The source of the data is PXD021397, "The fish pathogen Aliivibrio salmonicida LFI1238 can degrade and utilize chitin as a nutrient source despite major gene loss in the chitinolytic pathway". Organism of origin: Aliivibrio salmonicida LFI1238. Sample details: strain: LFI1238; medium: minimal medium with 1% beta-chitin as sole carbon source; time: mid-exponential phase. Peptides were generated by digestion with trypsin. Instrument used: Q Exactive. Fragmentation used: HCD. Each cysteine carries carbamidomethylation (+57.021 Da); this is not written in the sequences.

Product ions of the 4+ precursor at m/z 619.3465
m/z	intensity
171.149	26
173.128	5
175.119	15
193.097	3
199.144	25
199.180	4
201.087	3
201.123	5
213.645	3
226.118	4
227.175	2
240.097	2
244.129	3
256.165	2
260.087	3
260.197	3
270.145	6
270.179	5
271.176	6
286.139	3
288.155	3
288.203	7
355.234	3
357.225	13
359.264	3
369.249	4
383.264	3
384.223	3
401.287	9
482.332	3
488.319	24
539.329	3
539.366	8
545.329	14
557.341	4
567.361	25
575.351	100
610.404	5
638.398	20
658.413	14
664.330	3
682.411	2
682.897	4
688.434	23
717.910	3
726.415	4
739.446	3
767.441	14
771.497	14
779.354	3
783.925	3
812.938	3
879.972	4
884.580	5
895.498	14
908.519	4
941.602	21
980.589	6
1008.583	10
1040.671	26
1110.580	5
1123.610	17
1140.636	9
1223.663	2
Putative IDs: {"RLSPIAEQLDKISDGYISSLLR": 0.99}
Elemental formula: C109H184N30O35
Calculated monoisotopic mass: 2473.3540 Da
Mass error: +1.2 ppm
Bond coverage: 17 of 21
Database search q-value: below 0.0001
Protein match: Probable cytosol aminopeptidase (pepA, B6EMT2)
Protein positions: 27-48
Neutral mass: 2473.357 Da
Matched peaks: y5+ at 575.351; b5+ at 567.361; y4+ at 488.319; y6+ at 688.434; b6+ at 638.398; b10+ at 1123.610; y1+ at 175.119; b7+ at 767.441; b8+ at 895.498; b3+ at 357.225; b9+ at 1008.583; y3+ at 401.287; a5+ at 539.366; y2+ at 288.203; y2-NH3+ at 271.176; internal ISS-H2O at 270.145; a9+ at 980.589; internal LS at 201.123; a6+ at 610.404; internal LS-CO at 173.128; y10+ at 1110.580; y5-H2O+ at 557.341; b13++ at 726.415; y8+ at 908.519; internal LL-CO at 199.180; b12++ at 682.897; internal AE at 201.087; internal DK at 244.129; internal ISS at 288.155; a7+ at 739.446; b14++ at 783.925; b7++ at 384.223; internal SDG at 260.087; internal LL at 227.175; y11+ at 1223.663
Apparently also in the isolation window: VVVGLLLGEVIK [z=2] - b2+ at 199.144; y2+ at 260.197; b4+ at 355.234; y3+ at 359.264; y5+ at 545.329; y6+ at 658.413; y7+ at 771.497; y8+ at 884.580; y9+ at 941.602; y10+ at 1040.671